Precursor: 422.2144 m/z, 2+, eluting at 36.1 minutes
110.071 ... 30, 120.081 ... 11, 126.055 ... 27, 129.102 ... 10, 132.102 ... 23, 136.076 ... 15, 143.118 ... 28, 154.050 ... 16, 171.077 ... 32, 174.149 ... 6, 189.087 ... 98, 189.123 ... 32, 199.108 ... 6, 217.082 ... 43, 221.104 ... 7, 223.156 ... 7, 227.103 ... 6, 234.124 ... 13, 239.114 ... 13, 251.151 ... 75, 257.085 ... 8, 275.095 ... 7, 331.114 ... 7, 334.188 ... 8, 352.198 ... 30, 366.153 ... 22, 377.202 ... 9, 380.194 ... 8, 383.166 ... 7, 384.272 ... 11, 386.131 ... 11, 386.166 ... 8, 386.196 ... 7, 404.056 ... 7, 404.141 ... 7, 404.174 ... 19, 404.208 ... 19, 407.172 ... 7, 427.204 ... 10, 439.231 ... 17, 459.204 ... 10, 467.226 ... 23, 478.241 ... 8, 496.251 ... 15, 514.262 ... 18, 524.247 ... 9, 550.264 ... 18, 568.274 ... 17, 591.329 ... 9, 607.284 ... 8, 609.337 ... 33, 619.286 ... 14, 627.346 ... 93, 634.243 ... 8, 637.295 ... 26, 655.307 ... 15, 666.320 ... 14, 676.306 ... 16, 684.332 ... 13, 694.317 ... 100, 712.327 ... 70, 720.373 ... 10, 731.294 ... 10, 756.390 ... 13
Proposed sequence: SELHTSGI
Match confidence: 99%
Mods: none
Monoisotopic mass: 842.4134 Da
Matched intensity: 66%
Bonds covered: 7 of 7
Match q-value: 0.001
Source protein: Epiplakin (EPPK1, P58107)
Protein's organism: Homo sapiens
Measured neutral mass: 842.414 Da
What each peak is:
y1: 132.102
y2: 189.123
y4: 377.202
y5: 514.262
y6: 627.346
y7: 756.390
b2: 217.082
b4: 467.226
b5: 568.274
b6: 655.307
b7: 712.327
y5-H2O: 496.251
y6-H2O: 609.337
b5-H2O: 550.264
b6-H2O: 637.295
b7-H2O: 694.317
a2: 189.087
a4: 439.231
a7: 684.332
int. HT-H2O: 221.104
int. LH-CO: 223.156
int. HT: 239.114
int. LH: 251.151
int. LHT-H2O: 334.188
int. LHT: 352.198
int. ELH: 380.194
int. HTSG: 383.166
imm. H: 110.071

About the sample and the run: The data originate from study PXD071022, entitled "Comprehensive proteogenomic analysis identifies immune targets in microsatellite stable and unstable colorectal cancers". The sample originates from Homo sapiens. Frozen tumour tissue was homogenised and lysed in CHAPS. MHC I complexes were immunoprecipitated with W6/32, eluted with acid and peptides desalted on C18 stage tips. Runs used a nanoLC Aurora 25 cm C18 column with a 106 min gradient on an Orbitrap Ascend in DDA mode. Sample conditions: material: primary tumor tissue (large intestine); clinical group: mucinous adenocarcinoma; extract: HLA class I peptides (W6/32 immunoprecipitation). Enzyme: none (no digestion step). The instrument in this experiment was Orbitrap Ascend.